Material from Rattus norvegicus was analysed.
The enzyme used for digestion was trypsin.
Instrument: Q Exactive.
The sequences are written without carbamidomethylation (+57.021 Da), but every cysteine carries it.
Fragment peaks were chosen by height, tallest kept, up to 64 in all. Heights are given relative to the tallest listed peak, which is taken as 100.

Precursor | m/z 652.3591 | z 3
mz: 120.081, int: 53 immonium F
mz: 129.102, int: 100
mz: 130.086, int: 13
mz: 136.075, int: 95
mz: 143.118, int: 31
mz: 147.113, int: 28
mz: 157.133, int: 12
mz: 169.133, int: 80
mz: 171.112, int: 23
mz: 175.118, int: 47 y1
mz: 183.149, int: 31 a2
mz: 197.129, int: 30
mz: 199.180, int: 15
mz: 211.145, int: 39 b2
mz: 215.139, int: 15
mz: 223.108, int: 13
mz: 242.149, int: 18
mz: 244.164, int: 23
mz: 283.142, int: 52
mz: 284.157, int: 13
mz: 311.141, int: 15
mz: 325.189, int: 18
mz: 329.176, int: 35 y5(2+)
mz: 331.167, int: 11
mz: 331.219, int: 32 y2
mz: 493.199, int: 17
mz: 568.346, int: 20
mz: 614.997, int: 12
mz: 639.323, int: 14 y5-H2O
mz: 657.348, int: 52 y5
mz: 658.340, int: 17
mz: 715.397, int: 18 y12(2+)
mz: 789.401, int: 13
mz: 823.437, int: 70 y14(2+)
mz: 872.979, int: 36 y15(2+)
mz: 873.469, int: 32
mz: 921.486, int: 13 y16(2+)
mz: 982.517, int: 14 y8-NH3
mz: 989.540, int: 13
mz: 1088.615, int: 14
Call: LPVSEGIFLVKDPNDRR [90%]
Calculated mass: 1954.0636 Da
Mass error: -4.2 ppm
Bond coverage: 7 of 16
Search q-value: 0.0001
Taxon: Rattus norvegicus
Observed mass: 1954.055 Da
Order taken from the database: S4-E5, G6-D12, P13-D15